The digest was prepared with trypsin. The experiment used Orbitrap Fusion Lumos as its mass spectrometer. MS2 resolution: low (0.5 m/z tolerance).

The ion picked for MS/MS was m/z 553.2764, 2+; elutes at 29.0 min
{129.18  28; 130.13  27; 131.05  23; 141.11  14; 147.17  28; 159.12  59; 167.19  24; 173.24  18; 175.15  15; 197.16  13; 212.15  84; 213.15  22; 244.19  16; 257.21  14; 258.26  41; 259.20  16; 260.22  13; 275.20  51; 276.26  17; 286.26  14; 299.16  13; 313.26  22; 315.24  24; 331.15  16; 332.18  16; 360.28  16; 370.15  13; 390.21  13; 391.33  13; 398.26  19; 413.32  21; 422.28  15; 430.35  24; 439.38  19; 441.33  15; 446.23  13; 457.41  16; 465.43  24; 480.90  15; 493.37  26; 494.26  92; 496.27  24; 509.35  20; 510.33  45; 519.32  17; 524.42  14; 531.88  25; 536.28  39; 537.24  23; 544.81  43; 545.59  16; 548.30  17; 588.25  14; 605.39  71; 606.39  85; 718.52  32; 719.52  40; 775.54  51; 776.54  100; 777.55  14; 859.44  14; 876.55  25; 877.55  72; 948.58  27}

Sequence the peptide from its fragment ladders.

With m/z 553.2764 and charge 2+, the precursor has a neutral mass of 1104.538 Da.

y ladder (C-terminus first), start = water + proton (19.018):
y1 147.17: +128.15 = K/Q
y2 275.20: +128.03 = K/Q
y3 390.21: +115.01 = D
y5 548.30: +158.09 = a gap that fits A + S, or G + T (order open)
y6 605.39: +57.09 = G
y7 718.52: +113.13 = L/I
y8 775.54: +57.02 = G
y9 876.55: +101.01 = T
Intact peptide (MH+) less the final y ion: 229.00 = a gap that fits D + N, or K/Q + T (order open)

Stepping through the b ions from the N-terminus, beginning from a proton (1.007):
b2 159.12: +158.11 = a gap that fits A + S, or G + T (order open)
b4 331.15: +172.03 = a gap that fits A + T, or D + G (order open)

Joining the ladders at b 159.12 and y 876.55: 70.88 = A

Putting the steps together: (158.11 Da)ATGLG(158.09 Da)D(K/Q)(K/Q). This is not a full sequence. Mass does not tell L from I, so L stands for either.

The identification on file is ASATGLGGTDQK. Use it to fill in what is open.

- AS: calculated 158.069, observed 158.11
- GT: calculated 158.069, observed 158.09
Whole peptide: calculated 1104.541 Da, measured 1104.538.

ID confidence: 99%
Identified fragments:
b3-H2O 212.15
y6 605.39
b2 159.12
y2 275.20
y8 775.54
y2-NH3 258.26
y7 718.52
y1-H2O 129.18
y1 147.17
y9 876.55
b4-H2O 313.26
y5 548.30
b4 331.15
a5 360.28
b2-H2O 141.11
y2-H2O 257.21
y3 390.21